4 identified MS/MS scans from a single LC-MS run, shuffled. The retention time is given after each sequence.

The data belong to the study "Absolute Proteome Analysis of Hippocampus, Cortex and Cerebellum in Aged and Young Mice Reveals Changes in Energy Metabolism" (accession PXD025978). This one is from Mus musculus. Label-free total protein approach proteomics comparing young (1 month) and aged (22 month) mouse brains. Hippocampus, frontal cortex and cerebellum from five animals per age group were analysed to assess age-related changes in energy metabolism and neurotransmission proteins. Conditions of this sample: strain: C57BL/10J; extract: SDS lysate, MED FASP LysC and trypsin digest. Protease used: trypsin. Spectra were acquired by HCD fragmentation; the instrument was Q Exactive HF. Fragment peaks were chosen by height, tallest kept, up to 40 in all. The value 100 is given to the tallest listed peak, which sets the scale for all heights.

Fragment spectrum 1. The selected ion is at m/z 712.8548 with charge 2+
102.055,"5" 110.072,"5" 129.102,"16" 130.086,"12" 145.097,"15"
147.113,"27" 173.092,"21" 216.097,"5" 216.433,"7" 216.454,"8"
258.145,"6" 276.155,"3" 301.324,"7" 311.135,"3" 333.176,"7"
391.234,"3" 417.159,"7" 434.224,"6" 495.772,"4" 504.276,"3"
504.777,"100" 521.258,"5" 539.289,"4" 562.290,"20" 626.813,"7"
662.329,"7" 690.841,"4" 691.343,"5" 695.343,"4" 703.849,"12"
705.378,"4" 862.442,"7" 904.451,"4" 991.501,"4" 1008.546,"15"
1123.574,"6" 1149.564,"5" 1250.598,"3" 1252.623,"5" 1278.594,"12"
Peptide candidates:
1. TAEN[Deamidated]FRALSTGEK (0.99)
Fragment assignments:
102.055,"5"(E immonium) 110.072,"5"(n/a) 129.102,"16"(y1-H2O) 130.086,"12"(y1-NH3) 145.097,"15"(a2)
147.113,"27"(y1) 173.092,"21"(b2) 216.097,"5"(n/a) 216.433,"7"(n/a) 216.454,"8"(n/a)
258.145,"6"(y2-H2O) 276.155,"3"(y2) 301.324,"7"(n/a) 311.135,"3"(n/a) 333.176,"7"(y3)
391.234,"3"(n/a) 417.159,"7"(b4) 434.224,"6"(y4) 495.772,"4"(y9-H2O²⁺) 504.276,"3"(n/a)
504.777,"100"(y9²⁺) 521.258,"5"(y5) 539.289,"4"(n/a) 562.290,"20"(y10²⁺) 626.813,"7"(y11²⁺)
662.329,"7"(y12²⁺) 690.841,"4"(n/a) 691.343,"5"(n/a) 695.343,"4"(n/a) 703.849,"12"(precursor-H2O²⁺)
705.378,"4"(y7) 862.442,"7"(n/a) 904.451,"4"(b8) 991.501,"4"(n/a) 1008.546,"15"(y9)
1123.574,"6"(y10) 1149.564,"5"(n/a) 1250.598,"3"(a12) 1252.623,"5"(y11) 1278.594,"12"(b12)
tR = 49.2 min

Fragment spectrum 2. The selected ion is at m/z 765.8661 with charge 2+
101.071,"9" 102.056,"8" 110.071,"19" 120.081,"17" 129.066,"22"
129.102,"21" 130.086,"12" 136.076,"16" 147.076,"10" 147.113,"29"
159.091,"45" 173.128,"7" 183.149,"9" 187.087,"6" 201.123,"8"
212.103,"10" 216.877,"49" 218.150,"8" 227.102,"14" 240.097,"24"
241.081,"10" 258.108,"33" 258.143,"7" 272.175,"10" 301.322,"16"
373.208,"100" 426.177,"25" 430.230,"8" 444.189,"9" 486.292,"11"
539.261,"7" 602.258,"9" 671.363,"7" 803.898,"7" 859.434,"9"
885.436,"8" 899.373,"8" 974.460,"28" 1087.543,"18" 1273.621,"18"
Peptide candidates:
1. EQWLN[Deamidated]NMQIPEK (0.95)
Fragment assignments:
101.071,"9"(Q immonium) 102.056,"8"(a1) 110.071,"19"(n/a) 120.081,"17"(n/a) 129.066,"22"(n/a)
129.102,"21"(y1-H2O) 130.086,"12"(y1-NH3) 136.076,"16"(n/a) 147.076,"10"(n/a) 147.113,"29"(y1)
159.091,"45"(W immonium) 173.128,"7"(n/a) 183.149,"9"(n/a) 187.087,"6"(n/a) 201.123,"8"(n/a)
212.103,"10"(n/a) 216.877,"49"(n/a) 218.150,"8"(n/a) 227.102,"14"(internal PE) 240.097,"24"(b2-H2O)
241.081,"10"(b2-NH3) 258.108,"33"(b2) 258.143,"7"(y2-H2O) 272.175,"10"(n/a) 301.322,"16"(n/a)
373.208,"100"(y3) 426.177,"25"(b3-H2O) 430.230,"8"(n/a) 444.189,"9"(b3) 486.292,"11"(y4)
539.261,"7"(b4-H2O) 602.258,"9"(n/a) 671.363,"7"(n/a) 803.898,"7"(n/a) 859.434,"9"(y7)
885.436,"8"(n/a) 899.373,"8"(b7-H2O) 974.460,"28"(y8) 1087.543,"18"(y9) 1273.621,"18"(y10)
tR = 79.7 min

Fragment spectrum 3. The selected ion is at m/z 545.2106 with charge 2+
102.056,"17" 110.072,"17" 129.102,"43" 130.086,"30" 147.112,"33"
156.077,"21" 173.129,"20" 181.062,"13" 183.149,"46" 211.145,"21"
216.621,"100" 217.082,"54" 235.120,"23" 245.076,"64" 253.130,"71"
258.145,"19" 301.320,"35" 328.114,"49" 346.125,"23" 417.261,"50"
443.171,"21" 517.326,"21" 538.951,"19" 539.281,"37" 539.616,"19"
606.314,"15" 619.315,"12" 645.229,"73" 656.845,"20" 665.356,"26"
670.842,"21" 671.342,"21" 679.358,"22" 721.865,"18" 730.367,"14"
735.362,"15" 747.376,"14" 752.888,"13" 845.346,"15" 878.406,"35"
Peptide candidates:
1. DETVSDCSPH (0.99)
Fragment assignments:
102.056,"17"(E immonium) 110.072,"17"(H immonium) 129.102,"43"(n/a) 130.086,"30"(n/a) 147.112,"33"(n/a)
156.077,"21"(y1) 173.129,"20"(n/a) 181.062,"13"(n/a) 183.149,"46"(n/a) 211.145,"21"(n/a)
216.621,"100"(n/a) 217.082,"54"(a2) 235.120,"23"(y2-H2O) 245.076,"64"(b2) 253.130,"71"(y2)
258.145,"19"(n/a) 301.320,"35"(n/a) 328.114,"49"(b3-H2O) 346.125,"23"(b3) 417.261,"50"(n/a)
443.171,"21"(y4) 517.326,"21"(n/a) 538.951,"19"(n/a) 539.281,"37"(n/a) 539.616,"19"(n/a)
606.314,"15"(n/a) 619.315,"12"(n/a) 645.229,"73"(y6) 656.845,"20"(n/a) 665.356,"26"(n/a)
670.842,"21"(n/a) 671.342,"21"(n/a) 679.358,"22"(n/a) 721.865,"18"(n/a) 730.367,"14"(n/a)
735.362,"15"(n/a) 747.376,"14"(n/a) 752.888,"13"(n/a) 845.346,"15"(y8) 878.406,"35"(n/a)
tR = 25.4 min

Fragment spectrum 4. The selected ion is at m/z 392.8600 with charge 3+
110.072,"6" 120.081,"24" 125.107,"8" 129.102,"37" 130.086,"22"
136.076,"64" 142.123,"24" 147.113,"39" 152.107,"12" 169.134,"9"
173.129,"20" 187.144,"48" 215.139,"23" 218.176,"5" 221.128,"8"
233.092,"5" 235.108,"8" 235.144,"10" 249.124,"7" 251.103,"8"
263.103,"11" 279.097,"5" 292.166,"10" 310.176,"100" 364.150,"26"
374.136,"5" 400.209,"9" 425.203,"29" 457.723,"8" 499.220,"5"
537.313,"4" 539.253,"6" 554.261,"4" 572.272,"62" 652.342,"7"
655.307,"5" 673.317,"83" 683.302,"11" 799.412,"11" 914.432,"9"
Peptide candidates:
1. VYDFDRFSK (0.99)
Fragment assignments:
110.072,"6"(n/a) 120.081,"24"(F immonium) 125.107,"8"(n/a) 129.102,"37"(y1-H2O) 130.086,"22"(y1-NH3)
136.076,"64"(Y immonium) 142.123,"24"(n/a) 147.113,"39"(y1) 152.107,"12"(n/a) 169.134,"9"(n/a)
173.129,"20"(n/a) 187.144,"48"(n/a) 215.139,"23"(n/a) 218.176,"5"(n/a) 221.128,"8"(n/a)
233.092,"5"(n/a) 235.108,"8"(n/a) 235.144,"10"(a2) 249.124,"7"(n/a) 251.103,"8"(n/a)
263.103,"11"(n/a) 279.097,"5"(n/a) 292.166,"10"(n/a) 310.176,"100"(n/a) 364.150,"26"(n/a)
374.136,"5"(n/a) 400.209,"9"(y6²⁺) 425.203,"29"(n/a) 457.723,"8"(y7²⁺) 499.220,"5"(n/a)
537.313,"4"(y4) 539.253,"6"(y8²⁺) 554.261,"4"(n/a) 572.272,"62"(n/a) 652.342,"7"(y5)
655.307,"5"(n/a) 673.317,"83"(n/a) 683.302,"11"(n/a) 799.412,"11"(y6) 914.432,"9"(y7)
tR = 50.3 min